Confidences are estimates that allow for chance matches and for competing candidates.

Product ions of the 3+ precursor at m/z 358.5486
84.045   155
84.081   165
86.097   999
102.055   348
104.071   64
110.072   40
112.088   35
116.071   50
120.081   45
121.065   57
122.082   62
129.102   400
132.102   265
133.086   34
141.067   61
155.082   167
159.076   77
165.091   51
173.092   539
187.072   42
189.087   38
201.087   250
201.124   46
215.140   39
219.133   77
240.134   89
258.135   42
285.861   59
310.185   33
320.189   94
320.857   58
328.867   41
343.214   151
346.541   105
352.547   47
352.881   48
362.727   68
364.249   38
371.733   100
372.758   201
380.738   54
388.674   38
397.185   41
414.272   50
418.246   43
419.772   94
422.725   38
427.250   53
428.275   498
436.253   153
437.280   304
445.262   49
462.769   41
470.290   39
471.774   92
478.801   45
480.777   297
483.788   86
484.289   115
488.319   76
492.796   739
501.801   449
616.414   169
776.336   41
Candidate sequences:
  AEEKKRLSL (confidence 99%)
Formula: C46H84N14O15
Mass error: -0.1 ppm
Bonds covered: 7 of 8
Organism: Homo sapiens
Precursor neutral mass: 1072.624 Da
Matched peaks:
84.045 → imm E-H2O
84.081 → imm K-NH3
86.097 → imm L/I
102.055 → imm E
112.088 → imm R-NH3
132.102 → y1
173.092 → a2
201.087 → b2
201.124 → y2-H2O
219.133 → y2
352.547 → prec-H2O 3+
352.881 → prec-H2O 3+ 13C
364.249 → y6-NH3 2+
372.758 → y6 2+
428.275 → y7-H2O 2+
437.280 → y7 2+
462.769 → b8-H2O 2+
471.774 → b8 2+
488.319 → y4
492.796 → y8-H2O 2+
501.801 → y8 2+
616.414 → y5

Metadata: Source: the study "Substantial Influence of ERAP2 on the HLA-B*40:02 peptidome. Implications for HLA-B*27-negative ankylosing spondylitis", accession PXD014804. Derived from Homo sapiens. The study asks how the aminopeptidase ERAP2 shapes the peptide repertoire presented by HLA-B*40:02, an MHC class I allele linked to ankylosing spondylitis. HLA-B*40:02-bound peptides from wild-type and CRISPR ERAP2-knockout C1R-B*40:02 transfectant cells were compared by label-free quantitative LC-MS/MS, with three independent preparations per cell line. Conditions of this sample: strain: HMy2.C1R transfected with HLA-B*40:02; material: B lymphoblastoid cells; extract: HLA class I-bound peptides (W6/32 immunoaffinity, acid elution). Enzyme field: none; sample not digested. Fragmentation was carried out by HCD, with Q Exactive as the instrument.